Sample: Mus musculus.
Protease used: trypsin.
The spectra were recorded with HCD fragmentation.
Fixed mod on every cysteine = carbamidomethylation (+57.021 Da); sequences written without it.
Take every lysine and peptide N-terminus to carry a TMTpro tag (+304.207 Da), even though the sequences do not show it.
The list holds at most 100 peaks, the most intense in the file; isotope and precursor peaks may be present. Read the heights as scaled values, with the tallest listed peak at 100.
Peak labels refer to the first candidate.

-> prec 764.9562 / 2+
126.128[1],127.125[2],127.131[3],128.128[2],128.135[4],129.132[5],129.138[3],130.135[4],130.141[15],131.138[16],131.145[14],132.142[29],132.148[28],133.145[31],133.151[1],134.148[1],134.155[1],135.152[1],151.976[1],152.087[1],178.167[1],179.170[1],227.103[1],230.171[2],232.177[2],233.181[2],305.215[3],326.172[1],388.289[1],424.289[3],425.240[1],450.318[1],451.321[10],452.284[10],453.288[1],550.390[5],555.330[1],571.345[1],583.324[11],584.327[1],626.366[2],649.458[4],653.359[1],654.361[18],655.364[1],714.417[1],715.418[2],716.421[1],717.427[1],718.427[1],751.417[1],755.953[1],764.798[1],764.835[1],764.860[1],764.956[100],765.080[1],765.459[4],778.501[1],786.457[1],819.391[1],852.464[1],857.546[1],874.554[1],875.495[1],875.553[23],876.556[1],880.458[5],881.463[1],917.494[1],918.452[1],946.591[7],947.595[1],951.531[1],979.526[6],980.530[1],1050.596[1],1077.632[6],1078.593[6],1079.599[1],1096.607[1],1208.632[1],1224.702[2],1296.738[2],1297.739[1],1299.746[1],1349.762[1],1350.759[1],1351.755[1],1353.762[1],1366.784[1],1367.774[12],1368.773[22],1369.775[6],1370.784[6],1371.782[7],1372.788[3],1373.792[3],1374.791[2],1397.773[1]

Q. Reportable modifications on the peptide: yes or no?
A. No.

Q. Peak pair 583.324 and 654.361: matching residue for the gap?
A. Subtraction gives 71.037, which matches the residue mass of alanine (A) (71.037).

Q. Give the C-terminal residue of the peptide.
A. Lysine, i.e. K.

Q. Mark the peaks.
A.
451.321 → y1
550.390 → y2
649.458 → y3
778.501 → y4
875.553 → y5
946.591 → y6
1077.632 → y7
452.284 → b1
583.324 → b2
654.361 → b3
751.417 → b4
880.458 → b5
979.526 → b6
1078.593 → b7
857.546 → y5-18
424.289 → a1
555.330 → a2
626.366 → a3
852.464 → a5
951.531 → a6
1050.596 → a7
755.953 → precursor-18^2
764.956 → precursor^2
227.103 → int PE
326.172 → int PEV
425.240 → int PEVV
305.215 → cleaved tag
126.128 → reporter
127.125 → reporter
127.131 → reporter
128.128 → reporter
128.135 → reporter
129.132 → reporter
129.138 → reporter
130.135 → reporter
130.141 → reporter
131.138 → reporter
131.145 → reporter
132.142 → reporter
132.148 → reporter
133.145 → reporter
133.151 → reporter
134.148 → reporter
134.155 → reporter
135.152 → reporter
453.288 → b1 13C
584.327 → b2 13C
655.364 → b3 13C
765.459 → precursor^2 13C
876.556 → y5 13C
881.463 → b5 13C
947.595 → y6 13C
980.530 → b6 13C
1079.599 → b7 13C

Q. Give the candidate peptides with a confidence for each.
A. FMAPEVVK
Match probability: 0.99

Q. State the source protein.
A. Peripheral plasma membrane protein CASK (Cask, O70589), residues 185 to 192.

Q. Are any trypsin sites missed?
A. None present.

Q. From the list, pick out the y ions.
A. y1, y2, y3, y4, y5, y6 and y7.

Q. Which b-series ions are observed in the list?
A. b1, b2, b3, b4, b5, b6 and b7.